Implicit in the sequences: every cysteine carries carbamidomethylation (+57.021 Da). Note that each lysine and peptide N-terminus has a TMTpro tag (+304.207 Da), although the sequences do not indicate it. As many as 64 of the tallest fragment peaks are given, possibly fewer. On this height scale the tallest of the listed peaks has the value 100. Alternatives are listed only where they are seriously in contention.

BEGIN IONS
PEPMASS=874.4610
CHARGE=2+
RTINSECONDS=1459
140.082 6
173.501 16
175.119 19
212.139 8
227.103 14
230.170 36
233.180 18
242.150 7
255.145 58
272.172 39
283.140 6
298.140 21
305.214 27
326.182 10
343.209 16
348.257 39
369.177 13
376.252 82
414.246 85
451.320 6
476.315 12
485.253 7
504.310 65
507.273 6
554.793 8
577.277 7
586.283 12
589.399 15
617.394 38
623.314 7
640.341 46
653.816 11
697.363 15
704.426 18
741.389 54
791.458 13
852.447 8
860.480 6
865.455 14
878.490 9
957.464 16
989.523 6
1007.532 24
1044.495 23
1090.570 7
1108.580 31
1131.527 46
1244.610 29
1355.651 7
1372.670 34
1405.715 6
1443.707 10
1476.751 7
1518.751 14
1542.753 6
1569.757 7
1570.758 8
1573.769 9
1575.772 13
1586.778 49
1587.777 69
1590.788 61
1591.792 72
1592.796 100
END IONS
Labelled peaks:
* 175.119 = y1 +R
* 272.172 = y2 +P
* 343.209 = y3 +A
* 414.246 = y4 +A
* 640.341 = y6 +PE
* 741.389 = y7 +T
* 957.464 = y9 +SE
* 1044.495 = y10 +S
* 1131.527 = y11 +S
* 1244.610 = y12 +L
* 1372.670 = y13 +Q
* 376.252 = b1 +A
* 504.310 = b2 +Q
* 617.394 = b3 +L
* 704.426 = b4 +S
* 791.458 = b5 +S
* 878.490 = b6 +S
* 1007.532 = b7 +E
* 1108.580 = b8 +T
* 1405.715 = b11 +PEA
* 1476.751 = b12 +A
* 255.145 = y2-NH3
* 326.182 = y3-NH3
* 623.314 = y6-NH3
* 1355.651 = y13-NH3
* 860.480 = b6-H2O
* 989.523 = b7-H2O
* 1090.570 = b8-H2O
* 348.257 = a1
* 476.315 = a2
* 589.399 = a3
* 865.455 = parent-H2O++
* 227.103 = internal PE
* 242.150 = internal QL
* 298.140 = internal PEA
* 369.177 = internal PEAA
* 305.214 = tag ion
Possible identities:
1) AQLSSSETPEAAPR 0.99
Theoretical neutral mass: 1746.9073 Da; Residues the ladder does not order: P9-E10

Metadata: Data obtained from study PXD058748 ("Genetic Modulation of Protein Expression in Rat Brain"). The biological source of the sample is Rattus norvegicus. Sample details: material: whole brain. Proteins were digested with trypsin. The peptide ions were fragmented by HCD; the mass spectrometer was Orbitrap Fusion.